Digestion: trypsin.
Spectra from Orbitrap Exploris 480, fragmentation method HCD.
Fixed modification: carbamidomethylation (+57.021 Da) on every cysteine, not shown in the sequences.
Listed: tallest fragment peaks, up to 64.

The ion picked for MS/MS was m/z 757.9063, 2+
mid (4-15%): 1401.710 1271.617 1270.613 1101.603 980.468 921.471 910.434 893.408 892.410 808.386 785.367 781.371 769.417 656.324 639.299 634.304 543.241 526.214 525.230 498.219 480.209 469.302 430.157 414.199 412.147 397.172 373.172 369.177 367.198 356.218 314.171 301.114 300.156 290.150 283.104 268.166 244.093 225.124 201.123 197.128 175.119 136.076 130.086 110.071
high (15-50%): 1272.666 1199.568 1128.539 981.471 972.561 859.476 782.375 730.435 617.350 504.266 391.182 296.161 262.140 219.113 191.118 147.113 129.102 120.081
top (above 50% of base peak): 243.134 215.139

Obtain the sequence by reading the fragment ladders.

In neutral form, the 2+ precursor at m/z 757.9063 has a mass of 1513.798 Da.

y ladder from the C-terminus, baseline water + proton = 19.018:
y1 147.113: +128.095 = K
y2 262.140: +115.027 = D
y3 391.182: +129.042 = E
y4 504.266: +113.084 = L/I
y5 617.350: +113.084 = L/I
y6 730.435: +113.085 = L/I
y7 859.476: +129.041 = E
y8 972.561: +113.085 = L/I
y9 1101.603: +129.042 = E
y11 1272.666: +171.063 = a gap (could be G + N, in either order)
y12 1401.710: +129.044 = E
Gap from the last y ion to MH+: 113.10 = L/I

b ions in order from the N-terminus, measured from a proton (1.007):
b2 243.134: +242.127 = a gap (could be E + L/I, or K + N, in either order)
b3 300.156: +57.022 = G
b4 414.199: +114.043 = N
b5 543.241: +129.042 = E
b6 656.324: +113.083 = L/I
b7 785.367: +129.043 = E

The peptide matched here is IEGNEIEIIIEDK; its mass is calculated as 1513.788 Da. The steps do not tell L from I, so the letters chosen there are not shown by the ladders.

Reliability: good, 90%
Peak assignments: 129.102 [y1-H2O] | 130.086 [y1-NH3] | 147.113 [y1] | 215.139 [a2] | 225.124 [b2-H2O] | 243.134 [b2] | 244.093 [internal NE] | 262.140 [y2] | 283.104 [internal EGN-H2O] | 300.156 [b3] | 301.114 [internal EGN] | 356.218 [internal IEI] | 373.172 [y3-H2O] | 391.182 [y3] | 397.172 [b4-NH3] | 414.199 [b4] | 430.157 [internal EGNE] | 469.302 [internal IEII] | 504.266 [y4] | 525.230 [b5-H2O] | 526.214 [b5-NH3] | 543.241 [b5] | 617.350 [y5] | 639.299 [b6-NH3] | 656.324 [b6] | 730.435 [y6] | 785.367 [b7] | 859.476 [y7] | 972.561 [y8] | 1101.603 [y9] | 1272.666 [y11] | 1401.710 [y12]
Further peaks fit a co-eluting peptide: ELAAFAQFGSDLDK (2+), giving 314.171 [b3] | 634.304 [y6] | 781.371 [y7] | 980.468 [y9]